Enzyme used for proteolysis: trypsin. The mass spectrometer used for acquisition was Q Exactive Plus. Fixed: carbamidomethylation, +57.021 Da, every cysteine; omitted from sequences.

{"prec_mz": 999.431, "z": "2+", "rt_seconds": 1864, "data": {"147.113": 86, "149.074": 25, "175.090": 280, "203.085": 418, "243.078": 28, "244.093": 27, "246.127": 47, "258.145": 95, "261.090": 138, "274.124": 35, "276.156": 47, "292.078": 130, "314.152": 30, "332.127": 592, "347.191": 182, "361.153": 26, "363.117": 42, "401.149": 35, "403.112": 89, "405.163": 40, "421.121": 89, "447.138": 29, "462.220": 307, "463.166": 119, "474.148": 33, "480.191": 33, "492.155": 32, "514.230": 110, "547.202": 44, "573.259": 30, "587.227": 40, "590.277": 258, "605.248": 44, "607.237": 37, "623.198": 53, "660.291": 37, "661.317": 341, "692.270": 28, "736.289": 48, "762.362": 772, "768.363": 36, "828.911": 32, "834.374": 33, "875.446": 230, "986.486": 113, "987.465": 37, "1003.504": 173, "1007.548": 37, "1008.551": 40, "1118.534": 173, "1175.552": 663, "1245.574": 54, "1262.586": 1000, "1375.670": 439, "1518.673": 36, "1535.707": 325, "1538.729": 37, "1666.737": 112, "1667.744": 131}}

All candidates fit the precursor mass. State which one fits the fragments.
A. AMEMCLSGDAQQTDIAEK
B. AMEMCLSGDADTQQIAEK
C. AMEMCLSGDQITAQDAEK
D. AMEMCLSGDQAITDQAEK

C = AMEMCLSGDQITAQDAEK.

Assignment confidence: very strong
Labelled peaks: 147.11 [y1] | 276.16 [y2] | 347.19 [y3] | 462.22 [y4] | 590.28 [y5] | 661.32 [y6] | 762.36 [y7] | 875.45 [y8] | 1003.50 [y9] | 1118.53 [y10] | 1175.55 [y11] | 1262.59 [y12] | 1375.67 [y13] | 1535.71 [y14] | 1666.74 [y15] | 203.09 [b2] | 332.13 [b3] | 463.17 [b4] | 623.20 [b5] | 736.29 [b6] | 258.15 [y2-H2O] | 986.49 [y9-NH3] | 1518.67 [y14-NH3] | 175.09 [a2] | 243.08 [int(ME-H2O)] | 244.09 [int(DQ)] | 246.13 [int(CL-CO)] | 261.09 [int(ME)] | 274.12 [int(CL)] | 292.08 [int(MC)] | 361.15 [int(CLS)] | 403.11 [int(EMC-H2O)] | 405.16 [int(MCL)] | 421.12 [int(EMC)] | 1667.74 [y15 13C]